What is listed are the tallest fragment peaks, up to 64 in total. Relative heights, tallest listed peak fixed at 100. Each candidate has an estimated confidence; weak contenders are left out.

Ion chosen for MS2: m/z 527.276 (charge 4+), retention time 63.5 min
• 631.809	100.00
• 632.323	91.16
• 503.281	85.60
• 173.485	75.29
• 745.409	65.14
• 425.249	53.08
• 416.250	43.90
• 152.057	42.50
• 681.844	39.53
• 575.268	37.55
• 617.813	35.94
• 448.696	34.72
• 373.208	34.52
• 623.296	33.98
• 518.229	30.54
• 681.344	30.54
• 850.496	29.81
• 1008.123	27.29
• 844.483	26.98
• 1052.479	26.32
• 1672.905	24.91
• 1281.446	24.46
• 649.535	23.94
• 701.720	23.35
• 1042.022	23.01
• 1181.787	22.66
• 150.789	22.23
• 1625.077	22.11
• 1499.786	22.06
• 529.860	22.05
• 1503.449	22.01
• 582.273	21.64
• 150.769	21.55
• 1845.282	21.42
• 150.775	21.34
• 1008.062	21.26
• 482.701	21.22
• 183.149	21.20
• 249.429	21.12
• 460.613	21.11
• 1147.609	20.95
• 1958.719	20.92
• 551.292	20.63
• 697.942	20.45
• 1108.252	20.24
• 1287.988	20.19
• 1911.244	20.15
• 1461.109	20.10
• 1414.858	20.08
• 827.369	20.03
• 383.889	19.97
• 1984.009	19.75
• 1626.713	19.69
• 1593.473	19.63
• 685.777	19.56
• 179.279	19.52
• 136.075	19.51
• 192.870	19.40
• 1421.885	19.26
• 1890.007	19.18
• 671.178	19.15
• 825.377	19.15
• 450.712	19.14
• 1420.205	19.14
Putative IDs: {"HNKETGDNVGPLVIESPTAK": "good"}
Molecular formula: C90H148N26O32
Theoretical neutral mass: 2105.0753 Da
Bonds covered: 8 of 19
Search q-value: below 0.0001
Source protein: Iron-binding zinc finger CDGSH type domain-containing protein (CHLRE_01g050550v5, A8HND3)
Protein's organism: Chlamydomonas reinhardtii
Peak identities:
• 631.809	100.00 (b12++)
• 632.323	91.16 (y6)
• 503.281	85.60 (y5)
• 173.485	75.29 (none)
• 745.409	65.14 (y7)
• 425.249	53.08 (none)
• 416.250	43.90 (y4)
• 152.057	42.50 (none)
• 681.844	39.53 (b13++ iso1)
• 575.268	37.55 (b11++)
• 617.813	35.94 (none)
• 448.696	34.72 (b8++)
• 373.208	34.52 (y7++)
• 623.296	33.98 (b12-NH3++)
• 518.229	30.54 (b10-NH3++)
• 681.344	30.54 (b13++)
• 850.496	29.81 (none)
• 1008.123	27.29 (none)
• 844.483	26.98 (y8)
• 1052.479	26.32 (b10)
• 1672.905	24.91 (none)
• 1281.446	24.46 (none)
• 649.535	23.94 (none)
• 701.720	23.35 (none)
• 1042.022	23.01 (none)
• 1181.787	22.66 (none)
• 150.789	22.23 (none)
• 1625.077	22.11 (none)
• 1499.786	22.06 (none)
• 529.860	22.05 (none)
• 1503.449	22.01 (none)
• 582.273	21.64 (none)
• 150.769	21.55 (none)
• 1845.282	21.42 (none)
• 150.775	21.34 (none)
• 1008.062	21.26 (none)
• 482.701	21.22 (none)
• 183.149	21.20 (none)
• 249.429	21.12 (none)
• 460.613	21.11 (none)
• 1147.609	20.95 (none)
• 1958.719	20.92 (none)
• 551.292	20.63 (none)
• 697.942	20.45 (none)
• 1108.252	20.24 (none)
• 1287.988	20.19 (none)
• 1911.244	20.15 (none)
• 1461.109	20.10 (none)
• 1414.858	20.08 (none)
• 827.369	20.03 (none)
• 383.889	19.97 (none)
• 1984.009	19.75 (none)
• 1626.713	19.69 (none)
• 1593.473	19.63 (none)
• 685.777	19.56 (none)
• 179.279	19.52 (none)
• 136.075	19.51 (none)
• 192.870	19.40 (none)
• 1421.885	19.26 (none)
• 1890.007	19.18 (none)
• 671.178	19.15 (none)
• 825.377	19.15 (none)
• 450.712	19.14 (none)
• 1420.205	19.14 (none)

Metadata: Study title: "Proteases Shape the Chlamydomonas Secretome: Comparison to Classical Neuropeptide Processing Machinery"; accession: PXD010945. Derived from Chlamydomonas reinhardtii. Conditions of this sample: material: soluble secretome of mating gametes; extract: SDS-PAGE gel slice, tryptic digest. The protease used was trypsin. Spectrometer: Orbitrap Fusion.